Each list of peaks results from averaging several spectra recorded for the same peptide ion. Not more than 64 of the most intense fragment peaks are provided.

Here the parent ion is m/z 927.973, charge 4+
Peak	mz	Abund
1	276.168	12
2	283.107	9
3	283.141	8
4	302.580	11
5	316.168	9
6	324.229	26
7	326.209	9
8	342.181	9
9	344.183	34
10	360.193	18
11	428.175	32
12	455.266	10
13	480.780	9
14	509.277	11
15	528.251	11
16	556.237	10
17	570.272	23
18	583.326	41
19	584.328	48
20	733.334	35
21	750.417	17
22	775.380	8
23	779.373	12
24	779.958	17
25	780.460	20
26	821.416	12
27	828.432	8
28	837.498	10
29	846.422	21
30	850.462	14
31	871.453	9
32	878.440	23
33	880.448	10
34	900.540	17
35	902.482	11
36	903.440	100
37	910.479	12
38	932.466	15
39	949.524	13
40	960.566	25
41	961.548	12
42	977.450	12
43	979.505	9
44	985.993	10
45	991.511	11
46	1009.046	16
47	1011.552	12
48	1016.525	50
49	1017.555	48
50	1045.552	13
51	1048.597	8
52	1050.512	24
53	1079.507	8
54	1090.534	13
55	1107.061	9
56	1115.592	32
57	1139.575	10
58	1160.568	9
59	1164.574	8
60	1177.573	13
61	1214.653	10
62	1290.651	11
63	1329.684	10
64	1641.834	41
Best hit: ALMMSTN[+0.9840]NILSPANGEPIIVPSQDVVLGLYYMTR
Assignment confidence: toss-up
Other contenders: ALMMSTNN[+0.9840]ILSPANGEPIIVPSQDVVLGLYYMTR [toss-up]
Source protein: DNA-directed RNA polymerase subunit beta' (rpoC, P0A8T7)
Position in protein: 482-515
Species: Escherichia coli
Peak assignments (top candidate):
m/z 276.17: y2
m/z 570.27: y4
m/z 733.33: y5
m/z 846.42: y6
m/z 903.44: y7
m/z 1016.53: y8
m/z 1115.59: y9
m/z 1214.65: y10
m/z 1329.68: y11
m/z 1641.83: y14
m/z 821.42: y14^2
m/z 316.17: b3
m/z 977.45: b9
m/z 1090.53: b10
m/z 1177.57: b11
m/z 283.14: int PAN
m/z 324.23: int PII
m/z 428.18: int PSQD

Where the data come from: The sample analysed here came from Escherichia coli. Dissociation method: HCD.